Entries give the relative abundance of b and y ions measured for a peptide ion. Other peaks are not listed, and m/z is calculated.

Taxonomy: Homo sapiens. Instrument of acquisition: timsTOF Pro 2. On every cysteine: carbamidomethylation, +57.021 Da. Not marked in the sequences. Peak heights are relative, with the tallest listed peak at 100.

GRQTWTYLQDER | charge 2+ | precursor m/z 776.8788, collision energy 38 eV
304.162(76) y(2)
419.188(64) y(3)
547.247(19) y(4)
629.315(37) b(5)
660.331(14) y(5)
730.363(57) b(6)
823.394(57) y(6)
893.426(33) b(7)
924.442(47) y(7)
1006.510(39) b(8)
1110.521(14) y(8)
1134.569(61) b(9)
1211.569(16) y(9)
1249.596(100) b(10)
1339.628(40) y(10)
1378.639(14) b(11)

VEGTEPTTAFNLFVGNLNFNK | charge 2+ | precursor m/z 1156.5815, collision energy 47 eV
261.156(23) y(2)
286.140(29) b(3)
387.187(16) b(4)
408.224(32) y(3)
516.230(100) b(5)
522.267(51) y(4)
613.283(15) b(6)
635.351(64) y(5)
749.394(7) y(6)
806.416(46) y(7)
815.378(26) b(8)
886.415(15) b(9)
905.484(29) y(8)
1033.484(32) b(10)
1052.552(38) y(9)
1147.527(24) b(11)
1165.636(16) y(10)
1260.611(25) b(12)
1279.679(39) y(11)
1407.679(22) b(13)
1426.748(29) y(12)
1497.785(13) y(13)
1506.747(7) b(14)
1598.833(7) y(14)

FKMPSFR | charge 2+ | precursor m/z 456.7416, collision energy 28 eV
276.171(41) b(2)
322.187(23) y(2)
407.211(20) b(3)
409.219(16) y(3)
506.272(100) y(4)
637.313(43) y(5)
765.408(44) y(6)

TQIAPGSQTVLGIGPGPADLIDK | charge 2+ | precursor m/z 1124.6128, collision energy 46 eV
414.235(35) b(4)
488.308(100) y(4)
982.520(14) y(10)
983.516(14) b(10)
1096.600(31) b(11)

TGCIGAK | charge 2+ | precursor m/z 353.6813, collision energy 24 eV
275.171(16) y(3)
319.107(66) b(3)
388.255(71) y(4)
548.286(100) y(5)
605.308(86) y(6)